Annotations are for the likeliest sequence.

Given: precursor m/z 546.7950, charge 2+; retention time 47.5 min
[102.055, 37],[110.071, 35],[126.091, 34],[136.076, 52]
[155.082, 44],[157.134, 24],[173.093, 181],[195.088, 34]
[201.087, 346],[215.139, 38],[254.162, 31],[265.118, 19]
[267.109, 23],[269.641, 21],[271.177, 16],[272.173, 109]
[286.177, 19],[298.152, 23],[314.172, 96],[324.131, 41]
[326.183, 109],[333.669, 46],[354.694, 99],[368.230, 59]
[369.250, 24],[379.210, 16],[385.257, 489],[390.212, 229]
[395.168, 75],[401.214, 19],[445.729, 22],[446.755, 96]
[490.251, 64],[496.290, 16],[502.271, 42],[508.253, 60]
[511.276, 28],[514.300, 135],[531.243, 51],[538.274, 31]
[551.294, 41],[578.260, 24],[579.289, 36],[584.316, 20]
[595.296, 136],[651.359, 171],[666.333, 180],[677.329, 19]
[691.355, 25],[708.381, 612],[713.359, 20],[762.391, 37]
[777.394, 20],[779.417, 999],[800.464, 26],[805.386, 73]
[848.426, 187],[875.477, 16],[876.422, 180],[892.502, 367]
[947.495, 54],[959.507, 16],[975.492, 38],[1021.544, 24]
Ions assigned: 385.26 y3 +PRI | 514.30 y4 +E | 651.36 y5 +H | 326.18 y5(2+) | 708.38 y6 +G | 354.69 y6(2+) | 779.42 y7 +A | 390.21 y7(2+) | 892.50 y8 +I | 446.76 y8(2+) | 1021.54 y9 +E | 511.28 y9(2+) | 201.09 b2 +AE | 314.17 b3 +I | 579.29 b6 +AGH | 805.39 b8 +EP | 271.18 y2-17 | 368.23 y3-17 | 496.29 y4-18 | 691.36 y6-17 | 762.39 y7-17 | 875.48 y8-17 | 502.27 y9-18(2+) | 173.09 a2 | 286.18 a3 | 551.29 a6 | 777.39 a8 | 195.09 int(GH) | 254.16 int(PR) | 267.11 int(HE) | 324.13 int(GHE) | 379.21 int(IAGH) | 395.17 int(AGHE) | 102.06 Imm-E | 110.07 Imm-H
Sequence: AEIAGHEPRI (99%)
Monoisotopic mass: 1091.5724 Da
Precursor mass error: +2.8 ppm
Bond coverage: 8 of 9
Precursor neutral mass: 1091.575 Da

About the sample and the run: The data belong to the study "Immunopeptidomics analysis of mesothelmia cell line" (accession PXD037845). Sample: Homo sapiens. Protease digestion: not performed. Spectrometer: Orbitrap Fusion.